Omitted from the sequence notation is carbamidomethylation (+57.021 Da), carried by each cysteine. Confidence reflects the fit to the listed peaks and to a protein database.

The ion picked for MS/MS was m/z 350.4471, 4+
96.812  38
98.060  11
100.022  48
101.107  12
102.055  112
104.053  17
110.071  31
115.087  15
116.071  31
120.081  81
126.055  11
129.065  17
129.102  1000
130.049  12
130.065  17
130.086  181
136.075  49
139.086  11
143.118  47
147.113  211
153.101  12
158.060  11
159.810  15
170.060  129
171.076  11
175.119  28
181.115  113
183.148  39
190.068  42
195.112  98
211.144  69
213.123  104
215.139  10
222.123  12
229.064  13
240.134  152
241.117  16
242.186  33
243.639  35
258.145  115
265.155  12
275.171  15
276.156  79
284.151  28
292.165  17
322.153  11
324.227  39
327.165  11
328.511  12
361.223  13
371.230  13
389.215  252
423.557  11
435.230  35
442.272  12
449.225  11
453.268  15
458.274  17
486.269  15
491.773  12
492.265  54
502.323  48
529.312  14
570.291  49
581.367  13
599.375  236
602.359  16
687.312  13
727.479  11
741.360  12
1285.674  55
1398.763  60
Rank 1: unassigned

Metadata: Sample species: Homo sapiens. CSF 50 ul, RapigestSF denaturation, DTT reduction, IAM alkylation, overnight trypsin digestion, desalting; nanoLC (EASY-nLC 1000) Q Exactive Plus, 120 min gradient, DDA HCD. Recorded for this sample: material: cerebrospinal fluid. Protein cleavage by trypsin. Note that fragments of known charge are reported as if singly charged.